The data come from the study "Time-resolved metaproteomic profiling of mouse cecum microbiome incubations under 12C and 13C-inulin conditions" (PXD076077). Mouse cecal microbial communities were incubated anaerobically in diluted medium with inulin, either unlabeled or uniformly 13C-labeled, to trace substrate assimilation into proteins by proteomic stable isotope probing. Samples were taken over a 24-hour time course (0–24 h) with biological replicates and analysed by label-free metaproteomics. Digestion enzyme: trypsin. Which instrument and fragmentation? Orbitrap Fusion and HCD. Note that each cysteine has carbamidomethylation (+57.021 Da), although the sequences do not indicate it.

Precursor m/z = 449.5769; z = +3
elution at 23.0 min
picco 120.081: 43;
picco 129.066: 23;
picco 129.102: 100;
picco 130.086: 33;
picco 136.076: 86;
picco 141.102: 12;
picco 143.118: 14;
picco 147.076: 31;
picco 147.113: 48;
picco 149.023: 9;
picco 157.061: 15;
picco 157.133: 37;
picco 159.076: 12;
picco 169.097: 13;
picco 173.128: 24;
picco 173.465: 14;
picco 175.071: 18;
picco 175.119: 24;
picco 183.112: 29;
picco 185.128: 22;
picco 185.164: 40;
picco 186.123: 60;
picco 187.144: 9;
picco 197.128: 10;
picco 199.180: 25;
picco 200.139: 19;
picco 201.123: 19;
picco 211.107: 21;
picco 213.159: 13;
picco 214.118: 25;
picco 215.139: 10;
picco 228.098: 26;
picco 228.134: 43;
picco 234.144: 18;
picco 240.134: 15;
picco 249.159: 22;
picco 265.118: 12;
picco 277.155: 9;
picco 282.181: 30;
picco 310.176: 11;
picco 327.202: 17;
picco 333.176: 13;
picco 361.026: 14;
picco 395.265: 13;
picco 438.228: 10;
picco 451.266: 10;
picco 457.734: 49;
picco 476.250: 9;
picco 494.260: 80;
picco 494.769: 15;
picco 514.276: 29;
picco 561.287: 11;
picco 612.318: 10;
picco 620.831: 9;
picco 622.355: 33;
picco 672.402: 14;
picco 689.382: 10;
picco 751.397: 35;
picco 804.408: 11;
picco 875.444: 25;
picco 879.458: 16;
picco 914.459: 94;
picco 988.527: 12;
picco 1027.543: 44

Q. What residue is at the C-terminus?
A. K, lysine.

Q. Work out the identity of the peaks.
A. 129.102 y1-H2O, 130.086 y1-NH3, 147.076 a2, 147.113 y1, 157.061 b2-H2O, 175.071 b2, 228.098 b3-H2O, 333.176 y3, 438.228 y8 2+, 494.769 y9 2+, 561.287 y5, 689.382 y6, 804.408 y7, 875.444 y8, 988.527 y9

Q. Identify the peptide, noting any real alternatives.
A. SSALLADKIDADK
Match confidence: 0.99

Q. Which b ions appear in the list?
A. b2.

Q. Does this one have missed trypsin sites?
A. It contains 1, located after K8.